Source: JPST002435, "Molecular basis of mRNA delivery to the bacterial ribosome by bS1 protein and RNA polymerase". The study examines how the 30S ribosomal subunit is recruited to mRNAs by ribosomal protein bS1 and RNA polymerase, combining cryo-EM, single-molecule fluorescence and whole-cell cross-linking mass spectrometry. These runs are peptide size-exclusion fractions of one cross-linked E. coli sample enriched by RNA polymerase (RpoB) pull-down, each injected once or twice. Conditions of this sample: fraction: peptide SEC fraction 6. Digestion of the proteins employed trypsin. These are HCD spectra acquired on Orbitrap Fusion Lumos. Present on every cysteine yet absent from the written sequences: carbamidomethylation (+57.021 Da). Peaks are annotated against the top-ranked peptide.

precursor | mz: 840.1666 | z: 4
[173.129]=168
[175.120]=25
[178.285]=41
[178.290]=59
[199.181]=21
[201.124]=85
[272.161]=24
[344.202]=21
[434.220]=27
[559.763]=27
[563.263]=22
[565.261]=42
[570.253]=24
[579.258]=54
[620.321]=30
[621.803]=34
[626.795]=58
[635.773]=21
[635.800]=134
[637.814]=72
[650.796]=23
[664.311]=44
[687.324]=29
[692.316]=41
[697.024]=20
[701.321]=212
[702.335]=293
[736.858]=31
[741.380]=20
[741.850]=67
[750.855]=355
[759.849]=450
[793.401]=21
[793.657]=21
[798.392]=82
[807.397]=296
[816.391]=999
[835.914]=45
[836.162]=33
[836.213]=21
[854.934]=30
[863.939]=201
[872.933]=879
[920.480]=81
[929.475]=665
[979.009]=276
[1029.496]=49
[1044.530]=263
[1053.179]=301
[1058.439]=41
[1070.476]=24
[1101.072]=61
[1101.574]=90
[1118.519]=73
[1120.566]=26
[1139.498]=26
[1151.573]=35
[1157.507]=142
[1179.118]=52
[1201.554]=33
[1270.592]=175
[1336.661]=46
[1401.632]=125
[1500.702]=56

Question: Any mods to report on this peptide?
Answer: No modifications to list.

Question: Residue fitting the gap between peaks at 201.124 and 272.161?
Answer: The interval measures 71.037 and matches alanine (A), residue mass 71.037.

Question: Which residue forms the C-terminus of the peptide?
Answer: Arginine [R].

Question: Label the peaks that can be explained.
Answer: [(175.12, "y1 +R"), (434.22, "y3 +MQ"), (563.26, "y4 +E"), (664.31, "y5 +T"), (1118.52, "y9"), (559.76, "y9 2+"), (637.81, "y10 2+ +R"), (702.34, "y11 2+ +E"), (759.85, "y12 2+ +D"), (816.39, "y13 2+ +I"), (872.93, "y14 2+ +L"), (929.48, "y15 2+ +L"), (979.01, "y16 2+ +V"), (1044.53, "y17 2+ +M"), (1101.07, "y18 2+ +L"), (1336.66, "y22 2+"), (1029.50, "y25 3+ +YNH"), (1053.18, "y26 3+ +A"), (201.12, "b2 +SI"), (272.16, "b3 +A"), (1058.44, "b9"), (1157.51, "b10 +V"), (579.26, "b10 2+"), (1270.59, "b11 +L"), (635.80, "b11 2+"), (1401.63, "b12 +M"), (701.32, "b12 2+"), (1500.70, "b13 +V"), (750.86, "b13 2+"), (807.40, "b14 2+ +L"), (863.94, "b15 2+ +L"), (920.48, "b16 2+ +I"), (1120.57, "b19 2+ +DER"), (1139.50, "b10-H2O"), (570.25, "b10-H2O 2+"), (626.80, "b11-H2O 2+"), (692.32, "b12-H2O 2+"), (741.85, "b13-H2O 2+"), (798.39, "b14-H2O 2+"), (854.93, "b15-H2O 2+"), (173.13, "a2"), (835.91, "p-NH3 4+"), (344.20, "internal-VLM"), (836.16, "p-NH3 4+ iso1"), (1101.57, "y18 2+ iso1")]

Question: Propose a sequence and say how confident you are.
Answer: {"SIAYNHPDCVLMVLLIDERPEEVTEMQR": "99%"}